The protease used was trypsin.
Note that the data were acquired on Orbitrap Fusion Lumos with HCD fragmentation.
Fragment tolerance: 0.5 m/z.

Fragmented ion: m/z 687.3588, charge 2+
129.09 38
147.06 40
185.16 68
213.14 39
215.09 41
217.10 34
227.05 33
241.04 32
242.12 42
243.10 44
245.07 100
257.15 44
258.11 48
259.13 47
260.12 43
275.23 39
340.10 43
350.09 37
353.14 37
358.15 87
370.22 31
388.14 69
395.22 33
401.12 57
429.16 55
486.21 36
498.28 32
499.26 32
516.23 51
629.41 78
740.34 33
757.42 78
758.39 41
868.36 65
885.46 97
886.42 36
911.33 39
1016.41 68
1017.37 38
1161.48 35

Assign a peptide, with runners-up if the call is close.
EDLMQQLQIQK
Estimated confidence: 99%

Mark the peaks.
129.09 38 y1-H2O
147.06 40 y1
185.16 68 unassigned
213.14 39 unassigned
215.09 41 unassigned
217.10 34 a2
227.05 33 b2-H2O
241.04 32 unassigned
242.12 42 unassigned
243.10 44 unassigned
245.07 100 b2
257.15 44 y2-H2O
258.11 48 unassigned
259.13 47 unassigned
260.12 43 unassigned
275.23 39 y2
340.10 43 b3-H2O
350.09 37 unassigned
353.14 37 unassigned
358.15 87 b3
370.22 31 y3-H2O
388.14 69 y3
395.22 33 unassigned
401.12 57 unassigned
429.16 55 unassigned
486.21 36 unassigned
498.28 32 y4-H2O
499.26 32 unassigned
516.23 51 y4
629.41 78 y5
740.34 33 unassigned
757.42 78 y6
758.39 41 y6 isotope
868.36 65 unassigned
885.46 97 y7
886.42 36 y7 isotope
911.33 39 unassigned
1016.41 68 y8
1017.37 38 y8 isotope
1161.48 35 unassigned

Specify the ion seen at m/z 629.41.
What appears at m/z 629.41 is y5, namely the last 5 residues (LQIQK), charge 1+.